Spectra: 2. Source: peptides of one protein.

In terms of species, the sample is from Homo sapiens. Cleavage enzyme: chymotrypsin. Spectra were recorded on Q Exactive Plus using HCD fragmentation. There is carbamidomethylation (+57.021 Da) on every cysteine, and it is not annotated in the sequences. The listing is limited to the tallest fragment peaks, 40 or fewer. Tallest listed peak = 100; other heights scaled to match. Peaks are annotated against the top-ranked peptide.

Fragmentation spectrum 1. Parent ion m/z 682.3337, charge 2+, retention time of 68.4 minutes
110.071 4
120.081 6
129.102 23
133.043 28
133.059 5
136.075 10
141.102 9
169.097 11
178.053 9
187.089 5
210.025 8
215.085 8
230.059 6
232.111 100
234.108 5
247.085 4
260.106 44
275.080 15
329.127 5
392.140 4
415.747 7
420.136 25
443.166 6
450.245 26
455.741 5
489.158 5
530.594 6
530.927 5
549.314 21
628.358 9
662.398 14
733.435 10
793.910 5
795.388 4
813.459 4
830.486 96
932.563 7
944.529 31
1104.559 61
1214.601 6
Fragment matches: 120.081 [F immonium]; 133.043 [a1+]; 141.102 [int PA-CO]; 169.097 [int PA]; 232.111 [a2+]; 247.085 [int CN-CO]; 260.106 [b2+]; 275.080 [int CN]; 392.140 [a3+]; 415.747 [y7++]; 420.136 [b3+]; 450.245 [y3+]; 549.314 [y4+]; 662.398 [y5+]; 733.435 [y6+]; 813.459 [y7-NH3+]; 830.486 [y7+]; 944.529 [y8+]; 1104.559 [y9+]
Suggested sequence: CVCNPALVRQF [99%]

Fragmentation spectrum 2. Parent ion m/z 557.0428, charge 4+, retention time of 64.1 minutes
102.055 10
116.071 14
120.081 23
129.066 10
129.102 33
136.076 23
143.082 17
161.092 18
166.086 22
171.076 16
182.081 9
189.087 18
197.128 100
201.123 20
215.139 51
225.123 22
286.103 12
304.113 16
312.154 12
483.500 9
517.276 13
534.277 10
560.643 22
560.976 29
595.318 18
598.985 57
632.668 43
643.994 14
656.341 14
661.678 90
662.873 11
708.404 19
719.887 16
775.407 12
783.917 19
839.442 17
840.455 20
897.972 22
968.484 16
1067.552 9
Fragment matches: 102.055 [a1+]; 136.076 [Y immonium]; 161.092 [int ST-CO]; 171.076 [int ST-H2O]; 182.081 [y1+]; 189.087 [int ST]; 201.123 [int LS]; 215.139 [a2+]; 225.123 [b2-H2O+]; 286.103 [int STD-H2O]; 304.113 [int STD]; 312.154 [b3-H2O+]; 534.277 [y8++]; 560.643 [y13+++]; 560.976 [y13+++ isotope]; 595.318 [y4+]; 598.985 [y14+++]; 632.668 [y15+++]; 661.678 [y16+++]; 708.404 [y5+]; 719.887 [y11++]; 775.407 [y12-NH3++]; 783.917 [y12++]; 839.442 [y6+]; 840.455 [y13++]; 897.972 [y14++]; 968.484 [y7+]; 1067.552 [y8+]
Suggested sequence: ELSTDLQDKKVEMLERKY [99%]

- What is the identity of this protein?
  IQ motif and SEC7 domain-containing protein 2 (IQSEC2, Q5JU85).

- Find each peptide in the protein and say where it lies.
  ELSTDLQDKKVEMLERKY (324-341), CVCNPALVRQF (865-875).

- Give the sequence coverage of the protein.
  Covered residues: 29/1488 (2%).